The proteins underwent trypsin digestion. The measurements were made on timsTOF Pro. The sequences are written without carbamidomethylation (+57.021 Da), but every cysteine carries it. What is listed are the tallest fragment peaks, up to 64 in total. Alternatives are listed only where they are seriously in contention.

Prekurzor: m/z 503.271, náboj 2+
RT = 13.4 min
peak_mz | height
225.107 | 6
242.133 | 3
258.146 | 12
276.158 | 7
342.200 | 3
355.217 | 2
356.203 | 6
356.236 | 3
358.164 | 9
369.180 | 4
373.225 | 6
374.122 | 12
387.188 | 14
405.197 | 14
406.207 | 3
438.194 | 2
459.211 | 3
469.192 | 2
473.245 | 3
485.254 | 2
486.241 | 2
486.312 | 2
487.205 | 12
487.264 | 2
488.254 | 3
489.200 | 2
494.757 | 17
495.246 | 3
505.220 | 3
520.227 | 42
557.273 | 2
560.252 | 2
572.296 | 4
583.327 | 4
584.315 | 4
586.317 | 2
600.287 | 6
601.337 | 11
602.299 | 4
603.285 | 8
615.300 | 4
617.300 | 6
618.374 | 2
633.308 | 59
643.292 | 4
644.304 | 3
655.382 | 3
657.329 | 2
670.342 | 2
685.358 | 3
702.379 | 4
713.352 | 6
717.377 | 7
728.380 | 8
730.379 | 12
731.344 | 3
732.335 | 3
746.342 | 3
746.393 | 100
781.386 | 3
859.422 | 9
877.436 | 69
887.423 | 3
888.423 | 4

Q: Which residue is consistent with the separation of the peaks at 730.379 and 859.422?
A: Peak-to-peak difference 129.043; matches glutamate (E), residue mass 129.043.

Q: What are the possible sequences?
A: KMIIDEEK (prob. 0.99)

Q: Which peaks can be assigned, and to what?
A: 242.133: b2-H2O+, 258.146: y2-H2O+, 276.158: y2+, 342.200: internal-IID, 355.217: b3-H2O+, 356.203: b3-NH3+, 358.164: internal-IDE, 373.225: b3+, 374.122: internal-DEE, 387.188: y3-H2O+, 405.197: y3+, 473.245: internal-MIID, 486.312: b4+, 487.205: internal-IDEE, 494.757: prec-NH3++, 520.227: y4+, 583.327: b5-H2O+, 584.315: b5-NH3+, 601.337: b5+, 615.300: y5-H2O+, 633.308: y5+, 713.352: b6-NH3+, 728.380: y6-H2O+, 730.379: b6+, 746.393: y6+, 859.422: b7+, 877.436: y7+